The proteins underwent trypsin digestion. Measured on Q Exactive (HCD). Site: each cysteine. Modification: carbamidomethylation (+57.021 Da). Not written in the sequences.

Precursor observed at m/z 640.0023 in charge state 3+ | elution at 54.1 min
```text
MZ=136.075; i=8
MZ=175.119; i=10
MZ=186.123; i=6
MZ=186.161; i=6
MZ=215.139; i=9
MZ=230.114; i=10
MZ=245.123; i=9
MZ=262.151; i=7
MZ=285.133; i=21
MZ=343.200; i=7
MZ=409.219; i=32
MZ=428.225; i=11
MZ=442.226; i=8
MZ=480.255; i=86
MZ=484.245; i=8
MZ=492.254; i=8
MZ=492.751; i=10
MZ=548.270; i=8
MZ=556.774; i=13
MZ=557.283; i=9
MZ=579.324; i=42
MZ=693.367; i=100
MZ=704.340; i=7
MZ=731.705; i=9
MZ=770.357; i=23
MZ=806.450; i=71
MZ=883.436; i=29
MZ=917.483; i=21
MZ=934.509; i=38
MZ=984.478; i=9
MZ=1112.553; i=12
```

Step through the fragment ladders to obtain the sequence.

The neutral mass calculated from the precursor m/z 640.0023 and charge 3+ is 1916.985 Da.

y-ion series, C-terminus onward, starting at 19.018 (water plus a proton):
y1 175.119: +156.101 = R
y2 262.151: +87.032 = S
y3 409.219: +147.068 = F
y4 480.255: +71.036 = A
y5 579.324: +99.069 = V
y6 693.367: +114.043 = N
y7 806.450: +113.083 = L/I
y8 934.509: +128.059 = Q
Between the last y ion and the whole peptide (MH+): 983.48 = residues not identified by this step

The b ladder begins at 1.007 (a proton) and is read from the N-terminus:
b2 285.133: +284.126 = a gap consistent with F + H
b 770.357: +485.224 = residues not identified by this step
b 883.436: +113.079 = L/I
b 1112.553: +229.117 = a gap consistent with Q + T

b 883.436 plus y 934.509 differs from the neutral mass plus two protons by 101.05 = T

Reading, N- to C-terminus: [284.126 Da][485.224 Da]LTQLNVAFSR (unresolved stretches are given as masses). Leu and Ile weigh the same, so both are written L.

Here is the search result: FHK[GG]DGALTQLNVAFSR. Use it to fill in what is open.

Gap 284.126 -> FH (284.127)
Gap 485.224 -> K[GG]DGA (485.223)
Calculated mass 1916.986 Da; observed 1916.985 Da.

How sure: very high
Fragment annotation: 175.119 [y1+] | 215.139 [internal LT] | 230.114 [internal TQ] | 245.123 [y2-NH3+] | 262.151 [y2+] | 285.133 [b2+] | 409.219 [y3+] | 442.226 [b7++] | 480.255 [y4+] | 492.751 [b8++] | 556.774 [b9++] | 579.324 [y5+] | 693.367 [y6+] | 770.357 [b6+] | 806.450 [y7+] | 883.436 [b7+] | 917.483 [y8-NH3+] | 934.509 [y8+] | 1112.553 [b9+]